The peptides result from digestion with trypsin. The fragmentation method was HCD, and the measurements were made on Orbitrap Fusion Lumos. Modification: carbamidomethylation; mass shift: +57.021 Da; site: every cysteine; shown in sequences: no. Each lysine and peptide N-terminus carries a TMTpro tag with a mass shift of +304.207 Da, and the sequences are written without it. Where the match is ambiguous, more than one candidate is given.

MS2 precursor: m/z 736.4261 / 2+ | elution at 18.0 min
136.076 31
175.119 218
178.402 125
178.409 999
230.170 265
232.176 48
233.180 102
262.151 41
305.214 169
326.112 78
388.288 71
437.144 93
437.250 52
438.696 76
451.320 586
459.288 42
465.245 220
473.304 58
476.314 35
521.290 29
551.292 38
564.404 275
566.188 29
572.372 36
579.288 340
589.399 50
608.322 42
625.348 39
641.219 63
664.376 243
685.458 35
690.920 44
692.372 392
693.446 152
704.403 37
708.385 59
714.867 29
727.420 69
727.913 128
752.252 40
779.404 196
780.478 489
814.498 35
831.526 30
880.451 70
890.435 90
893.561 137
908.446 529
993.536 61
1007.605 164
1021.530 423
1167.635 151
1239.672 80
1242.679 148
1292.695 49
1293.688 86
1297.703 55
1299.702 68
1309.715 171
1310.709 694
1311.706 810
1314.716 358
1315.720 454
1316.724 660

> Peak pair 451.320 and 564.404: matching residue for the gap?
The residue matching the gap of 113.084 is leucine or isoleucine (L/I), residue mass 113.084.

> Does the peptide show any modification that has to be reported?
No, there is none to report.

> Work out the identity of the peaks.
305.21 -> cleaved tag, 437.25 -> a1, 451.32 -> y1, 465.25 -> b1, 551.29 -> a2, 564.40 -> y2, 579.29 -> b2, 664.38 -> a3, 692.37 -> b3, 693.45 -> y3, 727.42 -> prec-H2O²⁺, 727.91 -> prec-NH3²⁺, 779.40 -> b4, 780.48 -> y4, 880.45 -> a5, 890.44 -> b5-H2O, 893.56 -> y5, 908.45 -> b5, 993.54 -> a6, 1007.61 -> y6, 1021.53 -> b6

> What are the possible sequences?
CNISEIK (firm, 99%)

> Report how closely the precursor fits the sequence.
Calculated m/z 736.4253 implies an error of +1.0 ppm.

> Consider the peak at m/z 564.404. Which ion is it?
You are looking at y2 at m/z 564.404, which corresponds to the last 2 residues (IK), charge 1+.

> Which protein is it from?
Intermembrane lipid transfer protein VPS13A (VPS13A, Q96RL7), residues 1070 to 1076.

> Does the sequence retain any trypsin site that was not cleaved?
None present.